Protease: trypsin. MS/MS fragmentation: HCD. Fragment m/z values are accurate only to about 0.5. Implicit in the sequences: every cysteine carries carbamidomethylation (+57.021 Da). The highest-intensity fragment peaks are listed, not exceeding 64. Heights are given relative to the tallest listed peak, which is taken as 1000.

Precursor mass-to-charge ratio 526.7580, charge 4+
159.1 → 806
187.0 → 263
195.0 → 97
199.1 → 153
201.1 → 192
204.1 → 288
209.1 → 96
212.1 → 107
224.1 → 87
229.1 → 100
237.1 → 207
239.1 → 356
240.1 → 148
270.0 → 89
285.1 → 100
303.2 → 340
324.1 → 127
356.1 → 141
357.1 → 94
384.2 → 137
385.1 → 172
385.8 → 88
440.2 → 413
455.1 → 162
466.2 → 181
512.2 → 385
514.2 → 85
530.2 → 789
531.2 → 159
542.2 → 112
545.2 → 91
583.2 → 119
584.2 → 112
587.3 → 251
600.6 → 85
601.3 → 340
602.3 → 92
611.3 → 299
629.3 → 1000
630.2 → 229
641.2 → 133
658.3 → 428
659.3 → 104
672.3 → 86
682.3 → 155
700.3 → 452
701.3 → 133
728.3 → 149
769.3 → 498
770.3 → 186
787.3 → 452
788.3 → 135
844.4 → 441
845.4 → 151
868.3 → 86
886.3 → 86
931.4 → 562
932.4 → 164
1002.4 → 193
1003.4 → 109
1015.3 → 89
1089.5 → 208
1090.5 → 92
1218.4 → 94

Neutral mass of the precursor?
It is 2103.003 Da, since (m/z − 1.00728) × 4 gives that value.

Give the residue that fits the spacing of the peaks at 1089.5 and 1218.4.
It works out to 128.9, which fits glutamate (E) (residue mass 129.0).

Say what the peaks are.
204.1 [y2 +GK] | 303.2 [y3 +V] | 440.2 [y4 +H] | 587.3 [y5 +F] | 658.3 [y6 +A] | 844.4 [y8 +GE] | 931.4 [y9 +S] | 466.2 [y9²⁺] | 1002.4 [y10 +A] | 1089.5 [y11 +S] | 545.2 [y11²⁺] | 1218.4 [y12 +E] | 239.1 [b2 +HT] | 237.1 [b4²⁺ +FS] | 530.2 [b5 +G] | 629.3 [b6 +V] | 700.3 [b7 +A] | 886.3 [b9 +SV] | 1015.3 [b10 +E] | 187.0 [y2-NH3] | 455.1 [b4-H2O] | 512.2 [b5-H2O] | 611.3 [b6-H2O] | 682.3 [b7-H2O] | 868.3 [b9-H2O] | 672.3 [a7] | 769.3 [b8-H2O or y7-H2O] | 787.3 [b8 or y7] | 531.2 [b5 iso1] | 630.2 [b6 iso1] | 701.3 [b7 iso1] | 845.4 [y8 iso1] | 932.4 [y9 iso1] | 1003.4 [y10 iso1] | 1090.5 [y11 iso1]

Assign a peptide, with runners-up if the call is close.
* HTFSGVASVESASGEAFHVGK | 99%

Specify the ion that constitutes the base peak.
m/z 629.3: b6, the first 6 residues (HTFSGV), charge 1+.

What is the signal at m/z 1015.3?
m/z 1015.3, ion b10, the first 10 residues (HTFSGVASVE), charge 1+.